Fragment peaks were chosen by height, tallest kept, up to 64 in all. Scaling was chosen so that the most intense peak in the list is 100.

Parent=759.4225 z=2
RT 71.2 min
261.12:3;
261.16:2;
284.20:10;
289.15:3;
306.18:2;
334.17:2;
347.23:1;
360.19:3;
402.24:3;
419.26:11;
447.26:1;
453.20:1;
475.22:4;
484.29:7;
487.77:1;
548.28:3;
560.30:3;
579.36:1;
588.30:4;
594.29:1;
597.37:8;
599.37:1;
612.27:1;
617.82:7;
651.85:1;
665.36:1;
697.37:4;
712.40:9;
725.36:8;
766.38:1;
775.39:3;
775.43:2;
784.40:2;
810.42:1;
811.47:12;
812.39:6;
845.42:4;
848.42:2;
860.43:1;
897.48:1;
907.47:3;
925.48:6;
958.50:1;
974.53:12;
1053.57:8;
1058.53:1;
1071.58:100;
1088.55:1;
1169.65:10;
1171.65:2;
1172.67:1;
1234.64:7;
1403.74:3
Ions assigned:
- y9, 1071.58
- y7, 811.47
- y8, 974.53
- a4, 419.26
- b3, 284.20
- y6, 712.40
- y5, 597.37
- int PYVDLH, 725.36
- y9-H2O, 1053.57
- y10, 1234.64
- y10++, 617.82
- y4, 484.29
- int PYVDL, 588.30
- int PYVD, 475.22
- int PYV, 360.19
- int GLY, 334.17
- y3, 347.23
- int DLHS, 453.20
- y5-H2O, 579.36
- y8++, 487.77
- b4, 447.26
- y11-H2O++, 665.36
Suggested sequence: IGLYPYVDLHSLK 0.99
Calculated mass: 1516.8290 Da; Explained intensity: 74%; Measured neutral mass: 1516.830 Da; Stretches of unproven order: I1-L3, S11-K13

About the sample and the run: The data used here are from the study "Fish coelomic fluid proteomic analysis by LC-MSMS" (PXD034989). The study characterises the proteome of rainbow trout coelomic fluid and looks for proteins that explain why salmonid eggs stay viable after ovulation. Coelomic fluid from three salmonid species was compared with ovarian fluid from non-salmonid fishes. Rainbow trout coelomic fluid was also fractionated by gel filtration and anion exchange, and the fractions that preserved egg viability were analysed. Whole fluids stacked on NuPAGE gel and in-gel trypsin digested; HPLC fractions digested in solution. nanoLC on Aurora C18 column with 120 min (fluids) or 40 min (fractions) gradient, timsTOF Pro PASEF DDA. Protein cleavage by trypsin. The instrument used was timsTOF Pro.